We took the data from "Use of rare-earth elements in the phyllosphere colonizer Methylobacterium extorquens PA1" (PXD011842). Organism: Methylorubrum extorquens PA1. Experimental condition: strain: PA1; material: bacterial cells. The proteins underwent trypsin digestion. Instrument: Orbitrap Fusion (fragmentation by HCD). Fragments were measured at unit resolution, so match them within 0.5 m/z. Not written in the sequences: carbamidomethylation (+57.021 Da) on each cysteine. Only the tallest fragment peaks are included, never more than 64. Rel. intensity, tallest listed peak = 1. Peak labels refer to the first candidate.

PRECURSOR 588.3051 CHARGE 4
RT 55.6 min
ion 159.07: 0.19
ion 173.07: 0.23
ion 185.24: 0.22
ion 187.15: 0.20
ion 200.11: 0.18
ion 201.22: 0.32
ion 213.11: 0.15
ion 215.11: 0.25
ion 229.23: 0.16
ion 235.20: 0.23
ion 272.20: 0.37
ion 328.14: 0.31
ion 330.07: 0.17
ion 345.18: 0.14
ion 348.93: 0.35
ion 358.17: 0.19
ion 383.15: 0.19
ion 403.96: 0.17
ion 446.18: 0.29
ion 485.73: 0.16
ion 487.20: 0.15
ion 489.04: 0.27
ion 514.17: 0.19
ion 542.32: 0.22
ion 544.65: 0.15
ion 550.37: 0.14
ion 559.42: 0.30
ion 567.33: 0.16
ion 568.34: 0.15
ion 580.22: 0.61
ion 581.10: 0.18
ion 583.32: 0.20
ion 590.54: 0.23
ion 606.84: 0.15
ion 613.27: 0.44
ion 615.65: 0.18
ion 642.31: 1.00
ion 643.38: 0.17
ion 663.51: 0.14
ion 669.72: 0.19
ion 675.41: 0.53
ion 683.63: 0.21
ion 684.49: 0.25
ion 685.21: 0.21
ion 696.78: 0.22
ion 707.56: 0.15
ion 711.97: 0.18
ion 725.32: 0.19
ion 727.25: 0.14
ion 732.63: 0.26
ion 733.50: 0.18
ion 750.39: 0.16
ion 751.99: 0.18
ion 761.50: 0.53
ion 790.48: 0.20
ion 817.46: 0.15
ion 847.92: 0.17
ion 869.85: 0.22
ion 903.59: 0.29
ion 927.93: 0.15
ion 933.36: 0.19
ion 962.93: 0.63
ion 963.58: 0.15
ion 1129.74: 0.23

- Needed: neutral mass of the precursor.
  2349.191 Da. Working: subtract the proton mass 1.00728 from the m/z, then multiply by 4.

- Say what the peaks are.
  a2 at 187.15, b2 at 215.11, b3 at 328.14, y6^2 at 348.93, y4 at 446.18, b5 at 514.17, y5-NH3 or y14^3 at 542.32, y5 at 559.42, y15^3 at 580.22, b6 or y16^3 at 613.27, y11^2 at 615.65, y17^3 at 642.31, b7 at 727.25, y13^2 at 732.63, y15^2 at 869.85, y17^2 at 962.93

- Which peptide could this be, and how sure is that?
  VDIVSVNCPHTPATYHLLSAR, secure

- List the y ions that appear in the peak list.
  y4, y5, y6, y11, y13, y15 and y17.

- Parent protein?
  D-glycerate dehydrogenase (BK022_06510, A0A1S1P7U0), residues 210 to 230.

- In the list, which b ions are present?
  b2, b3, b5 and b7.